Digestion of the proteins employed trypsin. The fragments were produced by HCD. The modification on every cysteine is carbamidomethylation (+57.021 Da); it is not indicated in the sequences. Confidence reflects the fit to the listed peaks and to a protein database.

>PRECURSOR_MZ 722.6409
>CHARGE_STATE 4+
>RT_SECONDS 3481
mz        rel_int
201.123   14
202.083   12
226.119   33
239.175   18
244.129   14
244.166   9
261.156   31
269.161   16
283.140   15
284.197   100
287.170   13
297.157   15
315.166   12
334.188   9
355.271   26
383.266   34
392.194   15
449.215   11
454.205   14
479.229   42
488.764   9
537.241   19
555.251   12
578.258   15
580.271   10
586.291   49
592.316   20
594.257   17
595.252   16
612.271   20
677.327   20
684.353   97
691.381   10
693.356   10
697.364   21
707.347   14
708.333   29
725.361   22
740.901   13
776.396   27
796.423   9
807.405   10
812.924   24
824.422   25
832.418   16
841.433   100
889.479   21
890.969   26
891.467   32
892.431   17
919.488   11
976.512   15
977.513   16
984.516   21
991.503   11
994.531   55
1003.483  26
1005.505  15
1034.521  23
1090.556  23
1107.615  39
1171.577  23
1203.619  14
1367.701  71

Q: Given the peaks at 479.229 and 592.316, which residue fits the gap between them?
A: The difference is 113.087, which corresponds to leucine or isoleucine (L/I), residue mass 113.084.

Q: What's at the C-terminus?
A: Lysine, written K.

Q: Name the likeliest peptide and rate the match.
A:
- LAVVPQGGNTGLVGGSIPVHDEVVISMNK 99%

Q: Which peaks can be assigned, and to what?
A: 841.433 is y16++, 284.197 is b3+, 684.353 is y12++, 1367.701 is y12+, 994.531 is b11+, 586.291 is y10++, 479.229 is y4+, 1107.615 is b12+, 383.266 is b4+, 226.119 is internal PQ, 891.467 is y17++ 13C, 261.156 is y2+, 890.969 is y17++, 355.271 is a4+, 812.924 is y15++, 1171.577 is y10+, 1034.521 is y9+, 677.327 is internal PVHDEV, 592.316 is y5+, 977.513 is b11-NH3+, 392.194 is y3+, 976.512 is b11-H2O+, 578.258 is internal PVHDE, 283.140 is internal PQG, 454.205 is internal PQGGN, 201.123 is internal SI, 244.129 is y2-NH3+, 740.901 is y13++, 202.083 is internal GGS, 555.251 is internal PQGGNT, 315.166 is internal GGSI, 449.215 is internal PVHD, 919.488 is y8+, 691.381 is y6+, 334.188 is internal PVH